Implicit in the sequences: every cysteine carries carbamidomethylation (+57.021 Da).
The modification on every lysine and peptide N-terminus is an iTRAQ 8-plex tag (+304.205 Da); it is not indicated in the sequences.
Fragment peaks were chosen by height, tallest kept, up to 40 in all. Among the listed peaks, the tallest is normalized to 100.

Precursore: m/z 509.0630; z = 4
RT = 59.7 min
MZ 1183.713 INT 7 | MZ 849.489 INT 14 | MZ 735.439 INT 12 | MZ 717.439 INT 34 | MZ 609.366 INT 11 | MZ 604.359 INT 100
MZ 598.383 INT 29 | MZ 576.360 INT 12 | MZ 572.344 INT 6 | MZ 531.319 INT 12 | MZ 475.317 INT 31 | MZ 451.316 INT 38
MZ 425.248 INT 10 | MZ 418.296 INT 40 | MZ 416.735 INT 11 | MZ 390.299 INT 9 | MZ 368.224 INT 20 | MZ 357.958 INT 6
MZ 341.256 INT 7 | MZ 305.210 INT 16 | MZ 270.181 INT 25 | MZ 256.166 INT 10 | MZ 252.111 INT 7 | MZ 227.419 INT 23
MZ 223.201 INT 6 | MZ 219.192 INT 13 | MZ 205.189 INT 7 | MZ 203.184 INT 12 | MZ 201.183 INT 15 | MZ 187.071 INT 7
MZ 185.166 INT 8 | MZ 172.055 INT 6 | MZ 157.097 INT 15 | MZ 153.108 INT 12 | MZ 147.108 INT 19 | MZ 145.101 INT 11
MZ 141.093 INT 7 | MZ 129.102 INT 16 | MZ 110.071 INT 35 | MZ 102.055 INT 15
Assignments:
102.055 → imm. E
110.071 → imm. H
129.102 → internal VG-CO
157.097 → internal VG
187.071 → internal GE
256.166 → internal VGV
270.181 → internal LVG
305.210 → cleaved tag
368.224 → y3++
390.299 → a1
416.735 → y4-NH3++
418.296 → b1
425.248 → y4++
451.316 → y1
475.317 → b2
531.319 → y6++
572.344 → y7-NH3++
576.360 → a3
598.383 → y2
604.359 → b3
609.366 → y8++
717.439 → b4
735.439 → y3
849.489 → y4
Rank 1: IGELVGVLVNHFK
Reliability: 0.99
Runners-up: none
Precursor error: -3.2 ppm
Measured neutral mass: 2032.223 Da

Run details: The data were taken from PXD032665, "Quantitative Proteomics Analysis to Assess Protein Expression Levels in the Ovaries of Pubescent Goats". Species: Capra hircus. Sample conditions: strain: Anhui white goat; material: ovary; itraq mix: prepubertal and pubertal ovaries. Protein cleavage by trypsin. Instrument for these spectra: Q Exactive HF.